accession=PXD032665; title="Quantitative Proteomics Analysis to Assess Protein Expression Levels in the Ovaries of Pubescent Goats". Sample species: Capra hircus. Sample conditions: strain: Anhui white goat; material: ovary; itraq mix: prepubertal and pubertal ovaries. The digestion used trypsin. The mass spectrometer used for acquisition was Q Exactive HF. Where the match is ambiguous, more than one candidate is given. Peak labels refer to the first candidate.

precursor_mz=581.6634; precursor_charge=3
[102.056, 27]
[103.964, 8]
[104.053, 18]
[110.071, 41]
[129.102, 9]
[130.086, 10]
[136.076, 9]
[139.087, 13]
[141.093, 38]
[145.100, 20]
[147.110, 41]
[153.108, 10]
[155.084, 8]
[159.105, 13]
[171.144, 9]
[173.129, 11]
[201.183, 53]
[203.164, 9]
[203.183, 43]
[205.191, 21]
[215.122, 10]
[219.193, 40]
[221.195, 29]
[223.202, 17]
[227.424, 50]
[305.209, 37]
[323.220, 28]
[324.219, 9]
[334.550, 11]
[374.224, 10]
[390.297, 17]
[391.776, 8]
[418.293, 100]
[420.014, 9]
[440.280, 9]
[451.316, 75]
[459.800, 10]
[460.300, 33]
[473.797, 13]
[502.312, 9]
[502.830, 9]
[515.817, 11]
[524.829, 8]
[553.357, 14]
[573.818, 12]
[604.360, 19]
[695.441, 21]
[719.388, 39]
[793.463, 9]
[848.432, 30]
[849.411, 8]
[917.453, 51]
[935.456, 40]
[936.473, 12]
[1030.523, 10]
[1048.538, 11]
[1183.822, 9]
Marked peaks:
y1 451.316
y3 695.441
b1 418.293
b3 604.360
b4 719.388
b5 848.432
b6 935.456
b7 1048.538
b6-H2O 917.453
b7-H2O 1030.523
a1 390.297
imm. E 102.056
imm. M 104.053
intact tag 305.209
Peptide: [iTRAQ8plex]-LGEDESLLMK[iTRAQ8plex]
Reliability: very strong
Runners-up: nothing close
PTMs: an iTRAQ 8-plex tag on the N-terminus and an iTRAQ 8-plex tag on K10 | Error: -3.5 ppm | Explained intensity: 40% | Cleavages seen: 7 of 9 | Observed mass: 1741.968 Da